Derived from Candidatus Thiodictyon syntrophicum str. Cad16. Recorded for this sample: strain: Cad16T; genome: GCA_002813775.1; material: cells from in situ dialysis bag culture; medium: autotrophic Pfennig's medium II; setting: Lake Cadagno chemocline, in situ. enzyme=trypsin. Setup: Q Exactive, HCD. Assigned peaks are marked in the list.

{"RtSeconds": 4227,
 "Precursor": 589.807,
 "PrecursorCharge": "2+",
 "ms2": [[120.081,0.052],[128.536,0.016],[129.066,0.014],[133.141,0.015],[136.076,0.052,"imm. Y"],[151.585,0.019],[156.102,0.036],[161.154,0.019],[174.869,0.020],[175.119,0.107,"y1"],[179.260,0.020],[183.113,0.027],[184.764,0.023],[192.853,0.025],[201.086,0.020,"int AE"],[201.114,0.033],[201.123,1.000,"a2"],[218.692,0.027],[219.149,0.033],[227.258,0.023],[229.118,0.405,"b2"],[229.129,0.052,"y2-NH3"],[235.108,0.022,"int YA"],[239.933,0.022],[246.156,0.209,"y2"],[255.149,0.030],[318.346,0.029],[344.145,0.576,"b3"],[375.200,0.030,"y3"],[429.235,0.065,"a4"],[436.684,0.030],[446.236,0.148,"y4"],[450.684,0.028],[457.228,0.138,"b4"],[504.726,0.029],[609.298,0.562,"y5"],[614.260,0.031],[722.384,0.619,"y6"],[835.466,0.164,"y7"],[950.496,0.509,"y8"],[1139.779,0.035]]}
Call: DIDILYAEAR
Match confidence: secure
Mods: none
Monoisotopic mass: 1177.5979 Da
Matched intensity: 88%
Bonds covered: 8 of 9
Protein's organism: Candidatus Thiodictyon